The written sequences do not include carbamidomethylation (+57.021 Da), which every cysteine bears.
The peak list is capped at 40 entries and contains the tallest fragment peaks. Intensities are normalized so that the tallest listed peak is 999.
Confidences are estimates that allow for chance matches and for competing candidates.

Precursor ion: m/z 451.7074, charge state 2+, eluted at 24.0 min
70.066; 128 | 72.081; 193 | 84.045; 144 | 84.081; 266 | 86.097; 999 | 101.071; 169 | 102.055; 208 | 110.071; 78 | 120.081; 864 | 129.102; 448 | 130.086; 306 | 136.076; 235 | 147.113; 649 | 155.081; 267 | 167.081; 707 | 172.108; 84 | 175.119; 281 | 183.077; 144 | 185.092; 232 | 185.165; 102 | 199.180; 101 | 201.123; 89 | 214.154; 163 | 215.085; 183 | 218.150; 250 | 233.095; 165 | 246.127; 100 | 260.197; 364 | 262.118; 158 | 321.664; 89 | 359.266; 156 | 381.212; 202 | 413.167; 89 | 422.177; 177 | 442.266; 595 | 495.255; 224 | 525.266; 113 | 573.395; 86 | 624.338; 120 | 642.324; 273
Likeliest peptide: EMFNYAK
Estimated confidence: 99%
PTMs: none | Theoretical neutral mass: 901.4004 Da | Cleavages seen: 5 of 6 | Protein match: AAA+ ATPase domain-containing protein (PSYICH_LOCUS13174, A0A9P0GLE8) | Location: 220-226 | Order not shown by the fragments: E1-M2
Matched peaks:
147.113	y_1 +K
218.150	y_2 +A
381.212	y_3 +Y
495.255	y_4 +N
642.324	y_5 +F
321.664	y_5(2+)
129.102	y_1-18
130.086	y_1-17
201.123	y_2-17
102.055	a_1
233.095	a_2
84.045	imm E-18
84.081	imm K-17
120.081	imm F
136.076	imm Y

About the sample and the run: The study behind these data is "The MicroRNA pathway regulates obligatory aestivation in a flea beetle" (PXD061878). Species of origin: Psylliodes chrysocephalus. Experimental condition: material: whole body, adult females (pool of 4). Protein digestion was performed with trypsin. Tandem mass spectra were obtained on Q Exactive by means of HCD fragmentation.